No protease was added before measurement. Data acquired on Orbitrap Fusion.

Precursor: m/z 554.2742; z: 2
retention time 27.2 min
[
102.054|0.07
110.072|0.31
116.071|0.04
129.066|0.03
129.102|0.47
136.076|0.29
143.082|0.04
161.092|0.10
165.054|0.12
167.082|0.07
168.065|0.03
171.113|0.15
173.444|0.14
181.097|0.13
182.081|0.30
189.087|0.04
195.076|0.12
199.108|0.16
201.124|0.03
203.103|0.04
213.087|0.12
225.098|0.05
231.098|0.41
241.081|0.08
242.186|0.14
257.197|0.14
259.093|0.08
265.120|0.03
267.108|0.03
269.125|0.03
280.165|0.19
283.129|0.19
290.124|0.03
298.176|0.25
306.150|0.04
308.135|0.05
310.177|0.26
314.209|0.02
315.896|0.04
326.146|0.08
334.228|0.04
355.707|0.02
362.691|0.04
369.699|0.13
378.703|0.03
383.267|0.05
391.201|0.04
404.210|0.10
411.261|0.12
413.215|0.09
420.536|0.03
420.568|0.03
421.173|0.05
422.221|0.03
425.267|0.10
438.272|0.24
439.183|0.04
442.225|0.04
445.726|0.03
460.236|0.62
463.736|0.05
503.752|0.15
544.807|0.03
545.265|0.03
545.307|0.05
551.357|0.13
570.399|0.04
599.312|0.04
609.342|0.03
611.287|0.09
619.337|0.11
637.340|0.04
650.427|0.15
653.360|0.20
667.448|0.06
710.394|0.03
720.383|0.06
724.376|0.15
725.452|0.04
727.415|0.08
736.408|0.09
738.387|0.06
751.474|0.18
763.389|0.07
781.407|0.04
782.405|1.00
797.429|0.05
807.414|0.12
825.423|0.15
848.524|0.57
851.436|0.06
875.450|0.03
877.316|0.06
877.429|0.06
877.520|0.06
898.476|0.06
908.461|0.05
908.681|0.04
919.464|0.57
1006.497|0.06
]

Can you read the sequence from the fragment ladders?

With m/z 554.2742 and charge 2+, the precursor has a neutral mass of 1106.534 Da.

The y ladder begins at 19.018 (water plus a proton) and is read from the C-terminus:
y1 182.081: +163.063 = Y
y2 283.129: +101.048 = T
y? 653.360: +370.231 = an open gap
y? 782.405: +129.045 = E
y? 919.464: +137.059 = H
y? 1006.497: +87.033 = S
Subtracting the last y ion from MH+: 101.04 = T

b series, N-terminal residue first, counted from a proton (1.007):
b2 189.087: +188.080 = a gap that could be G + M, or S + T
b3 326.146: +137.059 = H
b5 611.287: +285.141 = a gap that could be E + R, or V + W
b6 724.376: +113.089 = L/I
b7 825.423: +101.047 = T
Whole peptide (MH+, less water) minus the last b ion: 264.11 = a gap that could be T + Y

The complement of y 653.360 lies 156.10 from b 611.287: R

The peptide comes out as TSHERLTTY, calculated mass 1106.536 Da. Telling L from I takes more than these masses.

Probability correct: 99%
Fragment matches:
y6+: 782.405
y7++: 460.236
y7+: 919.464
imm(H): 110.072
y1+: 182.081
imm(Y): 136.076
y5+: 653.360
y2+: 283.129
b6+: 724.376
b7+: 825.423
y8++: 503.752
b7-H2O+: 807.414
a2+: 161.092
b7-H2O++: 404.210
b5+: 611.287
b7++: 413.215
b3+: 326.146
imm(E): 102.054
y8+: 1006.497
b8-H2O+: 908.461
a7+: 797.429
b3-H2O+: 308.135
b8++: 463.736
SH internal: 225.098
b2+: 189.087
TT internal: 203.103
b6++: 362.691
b5++: 306.150
HE internal: 267.108
precursor-H2O++: 545.265
y2-H2O+: 265.120
Another precursor seems to contribute: EEPTVIKKY (2+), giving b2+ 259.093, y2+ 310.177, y3+ 438.272, y4+ 551.357, y5+ 650.427, y6+ 751.474, y7+ 848.524